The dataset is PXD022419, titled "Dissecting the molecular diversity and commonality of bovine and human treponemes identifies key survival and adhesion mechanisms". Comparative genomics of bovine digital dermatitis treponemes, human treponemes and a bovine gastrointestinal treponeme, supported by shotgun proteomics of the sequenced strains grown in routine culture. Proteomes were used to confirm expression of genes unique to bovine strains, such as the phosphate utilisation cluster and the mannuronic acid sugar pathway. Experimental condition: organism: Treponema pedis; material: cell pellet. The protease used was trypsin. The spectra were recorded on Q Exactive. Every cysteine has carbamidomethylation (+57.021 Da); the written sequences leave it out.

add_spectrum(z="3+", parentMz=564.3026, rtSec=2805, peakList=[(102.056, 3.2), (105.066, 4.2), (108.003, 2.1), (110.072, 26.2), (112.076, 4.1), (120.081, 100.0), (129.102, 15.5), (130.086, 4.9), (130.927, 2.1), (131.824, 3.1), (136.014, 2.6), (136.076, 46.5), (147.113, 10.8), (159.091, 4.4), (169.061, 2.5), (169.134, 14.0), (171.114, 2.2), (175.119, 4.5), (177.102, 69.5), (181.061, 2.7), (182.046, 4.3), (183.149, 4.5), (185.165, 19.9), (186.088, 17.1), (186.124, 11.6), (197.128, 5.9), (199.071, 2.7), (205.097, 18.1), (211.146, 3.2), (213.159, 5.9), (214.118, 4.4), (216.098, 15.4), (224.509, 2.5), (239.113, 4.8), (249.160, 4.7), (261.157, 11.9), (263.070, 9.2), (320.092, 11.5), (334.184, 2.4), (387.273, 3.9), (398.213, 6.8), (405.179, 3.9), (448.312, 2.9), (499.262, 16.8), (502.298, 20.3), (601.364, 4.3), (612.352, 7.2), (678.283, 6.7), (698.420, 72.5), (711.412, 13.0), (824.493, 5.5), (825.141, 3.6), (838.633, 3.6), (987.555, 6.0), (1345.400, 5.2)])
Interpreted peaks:
mz,ion
110.072,Imm-H
120.081,Imm-F
129.102,y1-H2O
130.086,y1-NH3
136.076,Imm-Y
147.113,y1
177.102,a2
185.165,int. IV-CO
186.088,int. AN
186.124,int. NV-CO
205.097,b2
213.159,int. IV
214.118,int. NV
216.098,int. SQ
239.113,int. TH
261.157,y2
398.213,y3
499.262,y4
612.352,y5
711.412,y6
824.493,y7
987.555,y8
Best candidate: GFANVSQYIVITHNK
Est. probability: 99%
Modifications: none
Formula: C77H119N21O22
Calculated mass: 1689.8839 Da
Explained intensity: 66%
Measured neutral mass: 1689.886 Da
Order not shown by the fragments: G1-F2, A3-Q7